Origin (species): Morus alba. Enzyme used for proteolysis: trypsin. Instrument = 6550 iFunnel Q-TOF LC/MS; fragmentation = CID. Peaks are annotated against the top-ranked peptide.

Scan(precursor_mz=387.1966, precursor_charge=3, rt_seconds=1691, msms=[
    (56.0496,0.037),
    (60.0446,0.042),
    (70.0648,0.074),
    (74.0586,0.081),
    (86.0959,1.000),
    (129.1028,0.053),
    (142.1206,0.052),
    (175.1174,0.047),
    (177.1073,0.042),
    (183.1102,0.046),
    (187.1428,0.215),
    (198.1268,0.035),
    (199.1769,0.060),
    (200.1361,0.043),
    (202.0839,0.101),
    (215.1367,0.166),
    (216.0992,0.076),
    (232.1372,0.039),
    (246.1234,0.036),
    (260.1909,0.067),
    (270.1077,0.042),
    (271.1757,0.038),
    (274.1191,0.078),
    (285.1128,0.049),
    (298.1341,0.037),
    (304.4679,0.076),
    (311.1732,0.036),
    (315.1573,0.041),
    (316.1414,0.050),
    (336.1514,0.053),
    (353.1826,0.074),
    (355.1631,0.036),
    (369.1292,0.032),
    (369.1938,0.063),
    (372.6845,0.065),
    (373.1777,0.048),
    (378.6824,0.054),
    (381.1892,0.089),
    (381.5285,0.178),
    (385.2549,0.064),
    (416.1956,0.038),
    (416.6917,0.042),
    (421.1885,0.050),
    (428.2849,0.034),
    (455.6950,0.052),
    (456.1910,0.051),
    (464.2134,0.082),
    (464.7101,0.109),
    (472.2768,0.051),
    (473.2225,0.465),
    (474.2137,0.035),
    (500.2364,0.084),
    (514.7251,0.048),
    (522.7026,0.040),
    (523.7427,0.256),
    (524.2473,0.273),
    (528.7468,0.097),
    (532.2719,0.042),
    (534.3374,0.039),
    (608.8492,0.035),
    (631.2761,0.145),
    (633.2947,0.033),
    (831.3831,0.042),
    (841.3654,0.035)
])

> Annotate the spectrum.
  86.10 imm. L/I
  473.22 y8++
  524.25 y9++ iso1
  523.74 y9++
  187.14 a2+
  215.14 b2+
  631.28 y5+
  464.71 y8-NH3++
  381.19 p-H2O+++
  500.24 y4+
  464.21 y8-H2O++
  74.06 imm. T
  372.68 y6++
  369.19 y3+
  316.14 y5++
  175.12 y1+
  60.04 imm. S
  831.38 y7+
  232.14 y2+
  416.20 y7++
  311.17 b3-H2O+

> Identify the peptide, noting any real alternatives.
{"LTNSLMMHGR": "99%"}